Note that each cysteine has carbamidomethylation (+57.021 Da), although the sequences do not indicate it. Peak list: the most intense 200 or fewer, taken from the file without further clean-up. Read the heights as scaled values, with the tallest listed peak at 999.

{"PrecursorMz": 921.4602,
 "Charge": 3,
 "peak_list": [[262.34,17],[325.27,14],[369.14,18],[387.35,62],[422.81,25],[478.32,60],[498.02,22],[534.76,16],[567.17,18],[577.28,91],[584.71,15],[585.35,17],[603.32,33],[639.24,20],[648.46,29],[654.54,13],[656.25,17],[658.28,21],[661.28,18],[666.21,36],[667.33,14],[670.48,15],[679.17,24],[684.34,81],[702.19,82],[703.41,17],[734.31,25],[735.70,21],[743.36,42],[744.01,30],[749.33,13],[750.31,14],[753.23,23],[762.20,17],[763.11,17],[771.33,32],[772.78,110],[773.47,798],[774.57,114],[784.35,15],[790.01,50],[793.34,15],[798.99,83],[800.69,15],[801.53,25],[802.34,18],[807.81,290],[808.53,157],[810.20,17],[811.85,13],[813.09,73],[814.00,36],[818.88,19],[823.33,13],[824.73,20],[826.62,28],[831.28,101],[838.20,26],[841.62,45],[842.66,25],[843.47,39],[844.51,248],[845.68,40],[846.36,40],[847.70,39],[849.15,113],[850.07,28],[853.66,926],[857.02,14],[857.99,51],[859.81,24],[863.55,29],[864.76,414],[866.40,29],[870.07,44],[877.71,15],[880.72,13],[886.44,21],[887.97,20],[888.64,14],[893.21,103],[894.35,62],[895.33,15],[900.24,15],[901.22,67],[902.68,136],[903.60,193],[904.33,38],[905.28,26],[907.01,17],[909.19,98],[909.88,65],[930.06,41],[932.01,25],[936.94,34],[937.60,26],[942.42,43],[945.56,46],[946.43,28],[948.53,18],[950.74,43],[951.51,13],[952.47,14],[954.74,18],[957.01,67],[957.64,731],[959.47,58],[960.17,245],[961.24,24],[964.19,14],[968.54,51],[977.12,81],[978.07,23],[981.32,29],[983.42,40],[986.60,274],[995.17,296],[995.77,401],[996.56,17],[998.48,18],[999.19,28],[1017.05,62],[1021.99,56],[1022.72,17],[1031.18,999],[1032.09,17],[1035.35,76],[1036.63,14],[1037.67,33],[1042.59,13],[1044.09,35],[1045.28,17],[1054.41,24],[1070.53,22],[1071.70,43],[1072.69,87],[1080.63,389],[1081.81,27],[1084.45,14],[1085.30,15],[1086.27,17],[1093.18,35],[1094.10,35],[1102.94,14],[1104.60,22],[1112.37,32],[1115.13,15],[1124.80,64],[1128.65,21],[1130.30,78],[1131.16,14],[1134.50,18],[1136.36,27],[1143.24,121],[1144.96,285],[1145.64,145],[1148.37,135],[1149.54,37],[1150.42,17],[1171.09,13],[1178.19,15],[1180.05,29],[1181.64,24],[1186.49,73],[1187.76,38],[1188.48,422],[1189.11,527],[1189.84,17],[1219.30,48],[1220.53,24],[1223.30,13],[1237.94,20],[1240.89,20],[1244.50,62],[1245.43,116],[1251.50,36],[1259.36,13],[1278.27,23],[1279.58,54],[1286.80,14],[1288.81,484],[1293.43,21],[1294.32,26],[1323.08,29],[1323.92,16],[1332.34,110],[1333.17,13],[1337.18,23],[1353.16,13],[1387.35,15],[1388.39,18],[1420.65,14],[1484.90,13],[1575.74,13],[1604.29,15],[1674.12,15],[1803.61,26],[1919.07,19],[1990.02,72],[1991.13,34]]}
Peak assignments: 478.32 -> y4; 577.28 -> y5 +V; 773.47 -> y7 +PV; 844.51 -> y8 +A; 1072.69 -> y10 +DL; 807.81 -> y14++; 864.76 -> y15++ +L; 1031.18 -> y18++ +FSV; 1080.63 -> y19++ +V; 1144.96 -> y20++ +E; 1188.48 -> y21++ +S; 1245.43 -> y22++ +L; 1288.81 -> y23++ +S; 1332.34 -> y24++ +S; 603.32 -> b6; 702.19 -> b7 +V; 772.78 -> b14++; 903.60 -> b16++ +FD; 960.17 -> b17++ +L; 1990.02 -> b18 +A; 995.77 -> b18++; 1044.09 -> b19++ +P; 1143.24 -> b21++ +VV; 798.99 -> y14-H2O++; 853.66 -> y23-H2O+++; 684.34 -> b7-H2O; 831.28 -> b8-H2O; 986.60 -> b18-H2O++; 957.64 -> y9 or y17++; 774.57 -> y7 M+1; 845.68 -> y8 M+1; 1991.13 -> b18 M+1
Suggested sequence: VSSLSEVFSVLEEHFDLAPVVSESR
Reliability: high
Formula: C123H192N30O42 | Theoretical neutral mass: 2761.3810 Da | Matched intensity: 58% | Bond coverage: 17 of 24 | Measured neutral mass: 2761.359 Da

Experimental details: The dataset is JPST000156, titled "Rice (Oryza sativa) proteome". The biological material was derived from Oryza sativa. Sample conditions: material: undifferentiated cultured cells; extract: tryptic digest; fraction: IEF fraction 1. Enzymatic digestion was performed using trypsin. Instrument: LTQ Orbitrap. Fragment tolerance: 0.5 m/z.